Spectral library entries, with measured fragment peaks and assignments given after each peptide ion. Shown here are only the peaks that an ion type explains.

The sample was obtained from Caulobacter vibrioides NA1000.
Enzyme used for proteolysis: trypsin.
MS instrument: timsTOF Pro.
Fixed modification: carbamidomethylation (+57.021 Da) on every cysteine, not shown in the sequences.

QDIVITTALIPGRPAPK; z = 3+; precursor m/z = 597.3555
```
* 244.092;5 <b2>
* 244.167;2 <y2>
* 311.180;3 <int. PGR>
* 339.166;3 <b3-H2O>
* 340.148;8 <b3-NH3>
* 357.178;8 <b3>
* 361.718;3 <y7++>
* 387.222;9 <int. ITTA>
* 412.261;2 <y4>
* 438.232;3 <b4-H2O>
* 439.217;2 <b4-NH3>
* 456.243;5 <b4>
* 551.315;4 <b5-H2O>
* 569.330;3 <b5>
* 591.351;4 <p-H2O+++>
* 611.369;4 <y12++>
* 625.377;5 <y6>
* 652.361;2 <b6-H2O>
* 667.917;2 <y13++>
* 705.403;5 <y7-NH3>
* 722.429;100 <y7>
* 753.412;6 <b7-H2O>
* 824.455;9 <b8-H2O>
* 835.511;15 <y8>
* 842.459;3 <b8>
* 937.536;8 <b9-H2O>
* 948.596;8 <y9>
* 955.545;2 <b9>
* 1019.638;5 <y10>
* 1120.676;6 <y11>
* 1221.721;2 <y12>
```
Estimated confidence: very high, 99%

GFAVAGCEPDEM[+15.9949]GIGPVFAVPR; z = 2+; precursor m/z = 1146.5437
```
* 272.169;19 <y2>
* 371.237;47 <y3>
* 418.243;9 <a5>
* 446.240;37 <b5>
* 589.344;69 <y5>
* 663.279;12 <b7>
* 688.418;16 <y6>
* 774.312;20 <b8-H2O>
* 785.468;60 <y7>
* 792.333;96 <b8>
* 842.489;100 <y8>
* 895.415;12 <y16++>
* 959.438;24 <y18++>
* 1114.539;29 <p-CH4SO++>
* 1137.535;8 <p-H2O++>
* 1500.757;26 <y14>
```
Estimated confidence: very high, 99%